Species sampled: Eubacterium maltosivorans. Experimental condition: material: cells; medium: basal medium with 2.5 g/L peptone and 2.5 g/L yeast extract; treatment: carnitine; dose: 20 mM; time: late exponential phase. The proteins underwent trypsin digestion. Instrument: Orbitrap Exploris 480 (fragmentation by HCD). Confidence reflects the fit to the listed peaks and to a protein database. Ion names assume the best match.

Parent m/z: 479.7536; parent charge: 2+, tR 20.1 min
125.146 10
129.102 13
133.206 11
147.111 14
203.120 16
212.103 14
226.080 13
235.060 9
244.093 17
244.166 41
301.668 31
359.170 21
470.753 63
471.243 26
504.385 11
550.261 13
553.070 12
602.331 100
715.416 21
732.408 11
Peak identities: 147.111 -> y1, 244.166 -> y2, 602.331 -> y5, 301.668 -> y5++, 715.416 -> y6, 244.093 -> b2, 129.102 -> y1-H2O, 226.080 -> b2-H2O, 550.261 -> b5-H2O, 470.753 -> parent-H2O++, 471.243 -> parent-NH3++, 212.103 -> int PN, 359.170 -> int PNF
Top hit: QDLPNFPK (prob. 0.98)
Modifications: none; Calculated mass: 957.4920 Da; Explained intensity: 83%; Bond coverage: 4 of 7; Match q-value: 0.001; Protein: Electron transport complex protein RnfC (CPZ25_010660, A0A4P9C8F2); Species: Eubacterium maltosivorans